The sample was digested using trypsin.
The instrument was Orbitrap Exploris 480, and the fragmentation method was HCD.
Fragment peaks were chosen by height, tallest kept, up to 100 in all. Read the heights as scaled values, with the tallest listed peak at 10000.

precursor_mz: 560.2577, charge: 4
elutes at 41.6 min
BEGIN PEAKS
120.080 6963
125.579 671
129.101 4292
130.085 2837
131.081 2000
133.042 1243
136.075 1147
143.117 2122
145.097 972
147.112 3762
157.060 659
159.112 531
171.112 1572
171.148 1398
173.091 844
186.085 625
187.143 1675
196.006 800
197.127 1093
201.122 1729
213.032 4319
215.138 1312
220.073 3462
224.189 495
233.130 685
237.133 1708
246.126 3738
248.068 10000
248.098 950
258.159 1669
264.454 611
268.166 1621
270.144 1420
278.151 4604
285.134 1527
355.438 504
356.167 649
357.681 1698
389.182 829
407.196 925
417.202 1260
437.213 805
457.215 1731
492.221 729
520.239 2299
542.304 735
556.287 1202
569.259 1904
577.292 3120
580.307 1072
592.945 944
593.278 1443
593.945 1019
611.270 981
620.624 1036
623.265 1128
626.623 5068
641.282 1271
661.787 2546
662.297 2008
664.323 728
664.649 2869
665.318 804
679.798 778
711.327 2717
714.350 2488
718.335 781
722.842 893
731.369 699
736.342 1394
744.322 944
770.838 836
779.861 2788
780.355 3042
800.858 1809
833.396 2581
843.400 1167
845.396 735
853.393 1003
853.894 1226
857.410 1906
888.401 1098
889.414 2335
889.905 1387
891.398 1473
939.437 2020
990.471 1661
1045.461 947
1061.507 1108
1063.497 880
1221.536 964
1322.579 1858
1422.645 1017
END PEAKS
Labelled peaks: 120.080 immonium F, 129.101 y1-H2O, 130.085 y1-NH3, 133.042 immonium C(cam), 143.117 int GL-CO, 145.097 int TA-CO, 147.112 y1, 171.112 int GL, 173.091 int TA, 187.143 int IT-CO, 197.127 int IT-H2O, 201.122 int VT, 215.138 int IT, 220.073 a2, 237.133 int HV, 248.068 b2, 278.151 y2, 285.134 int FH, 356.167 int AFH, 357.681 y6++, 389.182 y3-H2O, 407.196 y3, 437.213 int EHGL, 457.215 int TAFH, 520.239 y13+++, 569.259 y14+++, 577.292 y5, 592.945 y15+++, 593.278 y15+++ M+1, 611.270 y10++, 626.623 y16+++, 661.787 y11++, 662.297 b6-H2O, 664.323 y17+++, 711.327 y12++, 714.350 y6, 770.838 y13-H2O++, 779.861 y13++, 843.400 y7, 853.393 y14++, 853.894 y14++ M+1, 939.437 y16++, 990.471 y8, 1061.507 y9, 1221.536 y10, 1322.579 y11
Candidate: SC[+57.0215]ITAFHVTC[+57.0215]AFEHGLEMK (almost certain, 99%)
Mods: carbamidomethylation on C2 and carbamidomethylation on C10 | Chemical formula: C97H148N26O29S3 | Error: -2.3 ppm | Share of listed intensity explained: 62% | Protein: Protein Jade-3 (JADE3, Q92613) | Residues: 329-347 | Organism: Homo sapiens | Residues whose order the peaks leave open: S1-C2, G15-L16